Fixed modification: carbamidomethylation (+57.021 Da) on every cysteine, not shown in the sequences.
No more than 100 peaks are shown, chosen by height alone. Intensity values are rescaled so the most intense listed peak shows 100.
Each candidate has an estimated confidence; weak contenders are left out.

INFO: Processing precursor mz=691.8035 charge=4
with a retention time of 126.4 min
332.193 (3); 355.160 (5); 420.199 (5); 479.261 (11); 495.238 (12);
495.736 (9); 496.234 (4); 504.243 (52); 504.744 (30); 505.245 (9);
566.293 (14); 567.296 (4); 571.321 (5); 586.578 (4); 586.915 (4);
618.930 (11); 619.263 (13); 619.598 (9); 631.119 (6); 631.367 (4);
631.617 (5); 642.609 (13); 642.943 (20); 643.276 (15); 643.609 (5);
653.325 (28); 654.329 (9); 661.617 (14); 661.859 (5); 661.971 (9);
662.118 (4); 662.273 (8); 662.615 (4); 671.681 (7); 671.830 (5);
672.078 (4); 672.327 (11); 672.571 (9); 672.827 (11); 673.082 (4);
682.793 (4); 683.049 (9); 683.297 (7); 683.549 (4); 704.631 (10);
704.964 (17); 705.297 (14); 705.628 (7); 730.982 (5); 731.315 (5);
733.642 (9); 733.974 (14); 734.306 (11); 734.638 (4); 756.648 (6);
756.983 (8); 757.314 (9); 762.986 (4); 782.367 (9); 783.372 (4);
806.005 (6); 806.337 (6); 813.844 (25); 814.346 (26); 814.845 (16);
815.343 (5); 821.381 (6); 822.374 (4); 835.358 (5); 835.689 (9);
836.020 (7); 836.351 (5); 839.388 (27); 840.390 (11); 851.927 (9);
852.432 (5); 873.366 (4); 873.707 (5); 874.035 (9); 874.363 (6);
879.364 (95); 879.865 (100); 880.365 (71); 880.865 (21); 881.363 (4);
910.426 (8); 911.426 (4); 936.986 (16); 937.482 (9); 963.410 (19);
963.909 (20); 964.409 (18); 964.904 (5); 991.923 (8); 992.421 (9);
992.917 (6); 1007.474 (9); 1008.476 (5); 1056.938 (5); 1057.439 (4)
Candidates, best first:
* GRFMDGSPYAHMFEMPAGESSFANK (0.99)
Modified residues: none
Chemical formula: C121H174N32O37S3
Theoretical neutral mass: 2763.1880 Da
Share of listed intensity explained: 81%
Bond coverage: 11 of 24
Protein: Glutamate receptor ionotropic, NMDA 2B (Grin2b, Q01097)
Taxon: Mus musculus
Order taken from the database: G1-E14
Identified fragments: 332.193 (y3); 355.160 (internal PAGE); 420.199 (y8²⁺); 479.261 (y4); 495.238 (y10-H2O²⁺); 495.736 (y10-H2O²⁺+i); 496.234 (y10-H2O²⁺+2i); 504.243 (y10²⁺); 504.744 (y10²⁺+i); 505.245 (y10²⁺+2i); 566.293 (y5); 567.296 (y5+i); 586.578 (b15³⁺); 586.915 (b15³⁺+i); 618.930 (b16³⁺); 619.263 (b16³⁺+i); 619.598 (b16³⁺+2i); 642.609 (b17³⁺); 642.943 (b17³⁺+i); 643.276 (b17³⁺+2i); 643.609 (b17³⁺+3i); 653.325 (y6); 654.329 (y6+i); 661.617 (b18³⁺); 704.631 (b19³⁺); 704.964 (b19³⁺+i); 705.297 (b19³⁺+2i); 705.628 (b19³⁺+3i); 733.642 (b20³⁺); 733.974 (b20³⁺+i); 734.306 (b20³⁺+2i); 734.638 (b20³⁺+3i); 782.367 (y7); 783.372 (y7+i); 813.844 (b14²⁺); 814.346 (b14²⁺+i); 814.845 (b14²⁺+2i); 815.343 (b14²⁺+3i); 821.381 (y8-H2O); 835.358 (b23³⁺); 835.689 (b23³⁺+i); 836.020 (b23³⁺+2i); 836.351 (b23³⁺+3i); 839.388 (y8); 840.390 (y8+i); 873.366 (b24³⁺); 873.707 (b24³⁺+i); 874.035 (b24³⁺+2i); 874.363 (b24³⁺+3i); 879.364 (b15²⁺); 879.865 (b15²⁺+i); 880.365 (b15²⁺+2i); 880.865 (b15²⁺+3i); 910.426 (y9); 911.426 (y9+i); 963.410 (b17²⁺); 963.909 (b17²⁺+i); 964.409 (b17²⁺+2i); 964.904 (b17²⁺+3i); 991.923 (b18²⁺); 992.421 (b18²⁺+i); 992.917 (b18²⁺+2i); 1007.474 (y10); 1008.476 (y10+i)

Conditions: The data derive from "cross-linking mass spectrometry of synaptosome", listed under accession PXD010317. Origin (species): Mus musculus. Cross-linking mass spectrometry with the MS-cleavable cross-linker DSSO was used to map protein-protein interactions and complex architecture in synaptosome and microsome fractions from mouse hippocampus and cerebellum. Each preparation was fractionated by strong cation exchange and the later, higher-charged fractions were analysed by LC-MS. The sample: run type: fraction series; strain: C57BL/6; material: hippocampus; extract: synaptosome fraction; treatment: DSSO cross-linking; fraction: SCX fraction 18. Protein cleavage by trypsin. Instrument: LTQ Orbitrap Elite, CID.